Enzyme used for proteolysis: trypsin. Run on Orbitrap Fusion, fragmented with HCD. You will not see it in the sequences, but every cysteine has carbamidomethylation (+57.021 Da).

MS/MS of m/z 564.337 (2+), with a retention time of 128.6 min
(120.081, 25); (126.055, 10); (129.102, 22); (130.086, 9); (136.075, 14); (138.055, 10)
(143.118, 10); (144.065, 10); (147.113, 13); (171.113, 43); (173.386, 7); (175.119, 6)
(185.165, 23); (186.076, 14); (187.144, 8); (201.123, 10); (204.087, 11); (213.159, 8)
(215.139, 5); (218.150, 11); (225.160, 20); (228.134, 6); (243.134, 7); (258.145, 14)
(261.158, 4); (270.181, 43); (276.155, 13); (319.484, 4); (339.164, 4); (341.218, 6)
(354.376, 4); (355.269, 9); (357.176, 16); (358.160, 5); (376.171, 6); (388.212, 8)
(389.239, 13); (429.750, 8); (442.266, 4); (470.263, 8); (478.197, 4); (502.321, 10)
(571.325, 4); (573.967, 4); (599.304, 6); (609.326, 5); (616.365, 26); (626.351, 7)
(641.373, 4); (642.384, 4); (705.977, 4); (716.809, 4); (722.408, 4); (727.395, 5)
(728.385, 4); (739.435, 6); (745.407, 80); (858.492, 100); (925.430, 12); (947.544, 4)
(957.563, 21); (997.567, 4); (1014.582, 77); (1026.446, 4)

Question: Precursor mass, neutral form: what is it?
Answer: 1126.659 Da, the result of (m/z minus 1.00728) times 2.

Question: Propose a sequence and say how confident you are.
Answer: IGVIENLLEK
Reliability: 99%

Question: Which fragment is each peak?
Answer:
| m/z | ion |
|---|---|
| 147.113 | y1 |
| 276.155 | y2 |
| 389.239 | y3 |
| 502.321 | y4 |
| 616.365 | y5 |
| 745.407 | y6 |
| 858.492 | y7 |
| 429.750 | y7^2+ |
| 957.563 | y8 |
| 1014.582 | y9 |
| 171.113 | b2 |
| 270.181 | b3 |
| 626.351 | b6 |
| 739.435 | b7 |
| 129.102 | y1-H2O |
| 130.086 | y1-NH3 |
| 258.145 | y2-H2O |
| 727.395 | y6-H2O |
| 728.385 | y6-NH3 |
| 609.326 | b6-NH3 |
| 722.408 | b7-NH3 |
| 143.118 | a2 |
| 185.165 | int(VI-CO) |
| 213.159 | int(VI) |
| 215.139 | int(IE-CO) |
| 228.134 | int(NL) |
| 243.134 | int(IE) |
| 339.164 | int(IEN-H2O) |
| 341.218 | int(NLL) |
| 357.176 | int(IEN) |
| 470.263 | int(IENL) |